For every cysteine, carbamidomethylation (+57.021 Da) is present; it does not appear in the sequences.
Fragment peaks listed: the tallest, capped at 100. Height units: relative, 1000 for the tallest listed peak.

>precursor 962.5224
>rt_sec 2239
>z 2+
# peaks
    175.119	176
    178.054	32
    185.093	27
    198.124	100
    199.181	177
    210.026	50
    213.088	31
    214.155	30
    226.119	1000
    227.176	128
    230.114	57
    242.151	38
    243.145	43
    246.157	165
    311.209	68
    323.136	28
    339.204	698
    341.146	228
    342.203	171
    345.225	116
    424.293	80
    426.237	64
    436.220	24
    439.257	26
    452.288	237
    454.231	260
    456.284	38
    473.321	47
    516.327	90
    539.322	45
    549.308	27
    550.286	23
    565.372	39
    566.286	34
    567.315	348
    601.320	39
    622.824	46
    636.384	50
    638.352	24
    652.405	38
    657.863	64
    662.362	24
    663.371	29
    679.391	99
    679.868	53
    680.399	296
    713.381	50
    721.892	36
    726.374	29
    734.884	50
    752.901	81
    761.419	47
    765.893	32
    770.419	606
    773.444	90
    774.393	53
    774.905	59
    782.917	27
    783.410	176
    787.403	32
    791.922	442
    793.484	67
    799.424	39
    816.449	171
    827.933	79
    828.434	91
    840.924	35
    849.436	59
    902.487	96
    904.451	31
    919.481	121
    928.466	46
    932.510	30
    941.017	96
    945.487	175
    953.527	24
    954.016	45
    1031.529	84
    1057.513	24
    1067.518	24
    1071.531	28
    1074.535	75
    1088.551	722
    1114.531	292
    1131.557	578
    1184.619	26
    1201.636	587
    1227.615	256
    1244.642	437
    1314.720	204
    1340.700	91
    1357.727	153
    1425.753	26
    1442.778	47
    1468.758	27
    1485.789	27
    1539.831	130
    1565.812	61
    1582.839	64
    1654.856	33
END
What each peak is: 175.119 [y1]; 246.157 [y2]; 345.225 [y3]; 516.327 [y4]; 679.391 [y5]; 816.449 [y6]; 945.487 [y7]; 1074.535 [y8]; 1131.557 [y9]; 566.286 [y9 2+]; 1244.642 [y10]; 622.824 [y10 2+]; 1357.727 [y11]; 1485.789 [y12]; 1582.839 [y13]; 791.922 [y13 2+]; 849.436 [y14 2+]; 227.176 [b2]; 342.203 [b3]; 439.257 [b4]; 567.315 [b5]; 680.399 [b6]; 793.484 [b7]; 662.362 [y5-NH3]; 799.424 [y6-NH3]; 928.466 [y7-NH3]; 1057.513 [y8-NH3]; 1114.531 [y9-NH3]; 1340.700 [y11-NH3]; 1468.758 [y12-NH3]; 734.884 [y12-NH3 2+]; 1565.812 [y13-NH3]; 782.917 [y13-H2O 2+]; 783.410 [y13-NH3 2+]; 840.924 [y14-NH3 2+]; 549.308 [b5-H2O]; 550.286 [b5-NH3]; 663.371 [b6-NH3]; 199.181 [a2]; 539.322 [a5]; 652.405 [a6]; 954.016 [p-NH3 2+]; 185.093 [DP-CO internal]; 198.124 [PQ-CO internal]; 213.088 [DP internal]; 214.155 [QI-CO internal]; 226.119 [PQ internal]; 242.151 [QI internal]; 339.204 [PQI internal]; 341.146 [DPQ internal]; 452.288 [PQII internal]; 454.231 [LDPQ internal]; 638.352 [PQIIGE internal]
Likeliest peptide: ILDPQIIGEEHYK[+43.0058]VAR (prob. 90%)
Modified residues: carbamylation on K13
Elemental formula: C86H138N24O26
Theoretical neutral mass: 1923.0214 Da
Precursor error: +4.6 ppm
Matched intensity: 63%
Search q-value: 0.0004
Source protein: ATP synthase subunit beta (atpD, A0A0S4KNY5)
Neutral mass: 1923.030 Da

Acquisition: The biological source of the sample is Candidatus Nitrospira inopinata. Peptides were produced with trypsin as the protease. Mass spectrometer Q Exactive HF, fragmentation HCD.